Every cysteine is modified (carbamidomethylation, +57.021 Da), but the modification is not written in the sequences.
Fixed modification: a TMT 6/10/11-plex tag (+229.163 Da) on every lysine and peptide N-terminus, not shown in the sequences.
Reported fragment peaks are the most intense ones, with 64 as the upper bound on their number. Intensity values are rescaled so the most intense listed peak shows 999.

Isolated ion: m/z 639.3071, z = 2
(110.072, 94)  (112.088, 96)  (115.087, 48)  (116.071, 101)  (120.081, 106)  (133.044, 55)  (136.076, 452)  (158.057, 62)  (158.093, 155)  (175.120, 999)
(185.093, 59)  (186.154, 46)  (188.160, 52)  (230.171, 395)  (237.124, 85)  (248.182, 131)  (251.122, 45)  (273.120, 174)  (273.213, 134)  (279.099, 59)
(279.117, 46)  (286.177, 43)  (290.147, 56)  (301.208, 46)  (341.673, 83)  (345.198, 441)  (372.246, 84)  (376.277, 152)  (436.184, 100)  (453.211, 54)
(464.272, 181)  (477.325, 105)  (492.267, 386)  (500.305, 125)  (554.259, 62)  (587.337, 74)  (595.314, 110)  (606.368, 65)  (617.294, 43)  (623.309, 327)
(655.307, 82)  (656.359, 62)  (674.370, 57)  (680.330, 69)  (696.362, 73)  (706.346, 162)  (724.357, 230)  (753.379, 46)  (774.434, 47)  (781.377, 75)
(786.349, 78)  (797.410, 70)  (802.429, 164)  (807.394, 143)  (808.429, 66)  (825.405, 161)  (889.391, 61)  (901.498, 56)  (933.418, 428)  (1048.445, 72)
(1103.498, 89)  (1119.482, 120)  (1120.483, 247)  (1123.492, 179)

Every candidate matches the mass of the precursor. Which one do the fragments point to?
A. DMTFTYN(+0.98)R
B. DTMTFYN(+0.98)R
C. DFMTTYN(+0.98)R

It's C: DFMTTYN(+0.98)R. Matched ions (b and y): 9 for A, 7 for B and 13 for C.

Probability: 0.99
Peak annotations:
* 112.088 = imm(R-NH3)
* 120.081 = imm(F)
* 136.076 = imm(Y)
* 158.093 = y1-NH3+
* 175.120 = y1+
* 230.171 = intact tag
* 251.122 = internal-FM-CO
* 273.120 = y2-NH3+
* 279.099 = internal-YN(+0.98)
* 279.117 = internal-FM
* 290.147 = y2+
* 345.198 = b1+
* 436.184 = y3-NH3+
* 453.211 = y3+
* 464.272 = a2+
* 492.267 = b2+
* 554.259 = y4+
* 595.314 = a3+
* 623.309 = b3+
* 655.307 = y5+
* 696.362 = a4+
* 706.346 = b4-H2O+
* 724.357 = b4+
* 786.349 = y6+
* 797.410 = a5+
* 807.394 = b5-H2O+
* 825.405 = b5+
* 933.418 = y7+
* 1103.498 = b7+